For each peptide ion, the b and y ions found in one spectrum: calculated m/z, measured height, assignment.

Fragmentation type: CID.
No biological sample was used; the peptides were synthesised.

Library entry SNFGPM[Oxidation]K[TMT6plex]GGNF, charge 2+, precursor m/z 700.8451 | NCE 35
600.308 1000 y9^2
526.773 500 y8^2
498.263 250 y7^2
618.306 200 b10^2
1052.540 180 y8
995.518 130 y7
751.430 110 y5
1007.518 110 b7
349.151 40 b3
394.172 40 y4
504.263 40 b7^2
657.329 40 y10^2
561.284 30 b9^2
650.260 30 b6
1121.561 30 b9
280.129 20 y2
376.219 20 y5^2
406.172 20 b4
532.773 20 b8^2
898.465 20 y6
1064.540 20 b8
1199.608 10 y9

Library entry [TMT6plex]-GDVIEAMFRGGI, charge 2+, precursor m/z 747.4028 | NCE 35
402.246 1000 y4
624.834 943 b9^2
1092.560 943 b8
614.371 543 b4
681.856 543 b11^2
814.451 486 b6
945.491 457 b7
501.287 428 b3
993.519 371 y9
880.435 286 y8
751.392 257 y7
653.345 171 b10^2
287.192 143 b1
549.314 114 y5
680.355 114 y6
1207.614 57 y11

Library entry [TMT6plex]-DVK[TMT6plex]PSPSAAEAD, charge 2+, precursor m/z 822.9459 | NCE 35
720.909 1000 b10^2
756.427 740 b11^2
656.387 370 b9^2
620.869 280 b8^2
801.523 230 b3
585.350 120 b7^2
345.197 90 b1
985.608 70 b5
1300.695 70 y11
844.368 60 y9
660.284 50 y7
747.316 50 y8
1201.626 40 y10
444.266 20 b2
541.834 20 b6^2
1240.730 20 b8
1311.767 20 b9
563.231 10 y6
650.851 10 y11^2
1169.693 10 b7

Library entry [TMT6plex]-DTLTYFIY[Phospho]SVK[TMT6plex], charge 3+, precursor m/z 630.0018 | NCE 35
376.276 1000 y1
459.749 250 y5^2
970.508 240 b6
614.814 230 y7^2
805.406 220 y4
533.283 150 y6^2
562.376 150 y3
823.440 150 b5
475.344 120 y2
665.338 80 y8^2
403.207 30 y4^2
559.329 30 b3
660.377 30 b4
1083.592 30 b7
918.490 20 y5
721.880 10 y9^2

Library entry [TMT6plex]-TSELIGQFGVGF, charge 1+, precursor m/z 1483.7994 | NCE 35
1261.699 1000 b10
958.541 590 b7
1162.631 580 b9
1105.609 520 b8
773.461 510 b5
660.377 370 b4
1318.720 330 b11
547.292 210 b3
830.482 170 b6
937.514 10 y9

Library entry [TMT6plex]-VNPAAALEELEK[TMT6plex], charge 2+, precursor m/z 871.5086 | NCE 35
1299.736 1000 y10
1413.779 830 y11
443.282 680 b2
753.446 560 b6
1060.609 510 y7
682.409 460 b5
376.276 440 y1
618.402 420 y3
989.572 410 y6
747.445 380 y4
1366.742 380 b11
1124.615 370 b9
329.239 350 b1
1131.646 350 y8
611.371 320 b4
995.572 320 b8
505.318 230 y2
1237.699 170 b10
876.488 140 y5
1202.683 110 y9
540.334 90 b3
650.372 50 y10^2

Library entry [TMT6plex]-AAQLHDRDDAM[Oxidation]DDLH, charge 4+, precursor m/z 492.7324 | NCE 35
567.256 1000 b13^3
417.881 422 b9^3
269.161 281 y2
850.381 234 b13^2
661.836 188 b10^2
678.268 188 y11^2
528.914 172 b12^3
604.951 141 b14^3
609.738 141 y10^2
500.303 125 b3
626.318 125 b9^2
156.077 109 y1
613.387 109 b4
441.560 94 b10^3
452.514 94 y11^3
646.250 62 y5
375.727 47 b5^2
379.539 47 b8^3
717.287 47 y6
735.354 47 b11^2
372.244 31 b2
384.188 31 y3
433.240 31 b6^2
499.215 31 y4
552.225 16 y9^2
792.867 16 b12^2